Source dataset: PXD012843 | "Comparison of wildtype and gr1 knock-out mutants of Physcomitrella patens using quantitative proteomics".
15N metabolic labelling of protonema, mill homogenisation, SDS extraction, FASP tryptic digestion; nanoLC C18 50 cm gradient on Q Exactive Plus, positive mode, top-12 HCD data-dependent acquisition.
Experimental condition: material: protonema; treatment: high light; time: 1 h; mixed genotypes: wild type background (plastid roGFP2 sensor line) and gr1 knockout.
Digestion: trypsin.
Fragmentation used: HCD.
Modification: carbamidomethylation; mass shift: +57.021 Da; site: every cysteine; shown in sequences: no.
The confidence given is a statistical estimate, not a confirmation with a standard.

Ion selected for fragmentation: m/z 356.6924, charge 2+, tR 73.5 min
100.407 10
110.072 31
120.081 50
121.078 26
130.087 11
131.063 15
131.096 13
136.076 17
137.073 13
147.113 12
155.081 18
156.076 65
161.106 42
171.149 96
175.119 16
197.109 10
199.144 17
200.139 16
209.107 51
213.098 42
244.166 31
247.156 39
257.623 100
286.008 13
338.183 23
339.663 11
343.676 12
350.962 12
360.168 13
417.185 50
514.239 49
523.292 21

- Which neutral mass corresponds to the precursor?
  With 1.00728 as the proton mass, (m/z − 1.00728) × 2 = 711.370 Da.

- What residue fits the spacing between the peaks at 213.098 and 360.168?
  The two peaks differ by 147.070; this matches phenylalanine (F), residue mass 147.068.

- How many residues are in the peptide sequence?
  The peptide is 7 residues long.

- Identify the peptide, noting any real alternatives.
  VVPGFGH, secure, 99%

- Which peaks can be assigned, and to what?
  110.072	imm(H)
120.081	imm(F)
155.081	internal PG
156.076	y1
171.149	a2
199.144	b2
213.098	y2
257.623	y5²⁺
360.168	y3
417.185	y4
514.239	y5

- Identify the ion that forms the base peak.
  m/z 257.623 is assigned as y5²⁺, that is, the last 5 residues (PGFGH), charge 2+.